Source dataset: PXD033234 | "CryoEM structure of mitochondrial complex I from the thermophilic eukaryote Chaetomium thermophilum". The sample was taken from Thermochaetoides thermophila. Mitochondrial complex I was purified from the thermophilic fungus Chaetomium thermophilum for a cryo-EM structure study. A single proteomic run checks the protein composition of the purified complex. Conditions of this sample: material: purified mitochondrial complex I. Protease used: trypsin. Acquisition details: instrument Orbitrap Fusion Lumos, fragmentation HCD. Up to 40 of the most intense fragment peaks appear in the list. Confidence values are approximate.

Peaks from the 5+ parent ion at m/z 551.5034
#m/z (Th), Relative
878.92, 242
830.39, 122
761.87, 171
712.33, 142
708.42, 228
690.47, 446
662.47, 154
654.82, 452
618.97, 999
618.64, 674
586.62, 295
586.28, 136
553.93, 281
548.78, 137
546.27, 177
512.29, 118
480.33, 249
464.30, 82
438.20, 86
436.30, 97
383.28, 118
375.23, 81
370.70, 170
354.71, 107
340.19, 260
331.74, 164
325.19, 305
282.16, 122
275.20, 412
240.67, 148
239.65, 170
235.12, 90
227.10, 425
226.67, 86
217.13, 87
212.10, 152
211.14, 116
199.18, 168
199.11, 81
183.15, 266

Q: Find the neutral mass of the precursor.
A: Using (m/z − 1.00728) × 5, the mass is 2752.481 Da.

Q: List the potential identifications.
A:
1. IIRPPLPLPPHVDPDAVADFDFRR [0.99]

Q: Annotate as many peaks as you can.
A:
183.15 PL-CO internal
199.18 a2+
211.14 PL internal
235.12 PH internal
239.65 y3++
240.67 b4++
370.70 y5++
383.28 b3+
464.30 IRPP internal
480.33 b4+
546.27 PPHVD internal
548.78 y9++
553.93 y14+++
586.28 y15+++
618.64 y16+++
618.97 y16+++ iso1
654.82 y11++
662.47 a6+
690.47 b6+
712.33 y12++
761.87 y13++
830.39 y14++
878.92 y15++

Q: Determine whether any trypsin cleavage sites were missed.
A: 1 in total, after R23.